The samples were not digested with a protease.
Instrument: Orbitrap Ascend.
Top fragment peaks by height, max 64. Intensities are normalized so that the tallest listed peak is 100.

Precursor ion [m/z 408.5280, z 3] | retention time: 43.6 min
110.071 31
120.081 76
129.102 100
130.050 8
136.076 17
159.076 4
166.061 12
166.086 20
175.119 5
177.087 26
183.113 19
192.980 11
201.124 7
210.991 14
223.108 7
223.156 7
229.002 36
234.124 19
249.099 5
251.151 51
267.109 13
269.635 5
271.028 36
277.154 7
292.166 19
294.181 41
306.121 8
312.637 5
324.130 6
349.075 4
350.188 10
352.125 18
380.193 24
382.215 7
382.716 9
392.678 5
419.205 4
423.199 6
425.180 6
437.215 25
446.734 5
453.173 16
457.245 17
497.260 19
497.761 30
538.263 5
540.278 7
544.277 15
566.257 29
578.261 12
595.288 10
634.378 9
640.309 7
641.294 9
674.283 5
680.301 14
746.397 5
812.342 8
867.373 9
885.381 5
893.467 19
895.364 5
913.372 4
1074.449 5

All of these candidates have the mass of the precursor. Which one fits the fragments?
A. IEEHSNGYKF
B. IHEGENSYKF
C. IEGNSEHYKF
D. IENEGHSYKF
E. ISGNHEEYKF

B

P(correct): 0.99
Fragment ions:
110.071 Imm-H
120.081 Imm-F
136.076 Imm-Y
166.086 y1
223.156 a2
251.151 b2
277.154 y2-NH3
294.181 y2
306.121 HEG-H2O internal
324.130 HEG internal
380.193 b3
419.205 b4-H2O
437.215 b4
453.173 HEGE internal
457.245 y3
538.263 a5
544.277 y4
566.257 b5
640.309 y5-H2O
641.294 y5-NH3
680.301 b6
913.372 b8-NH3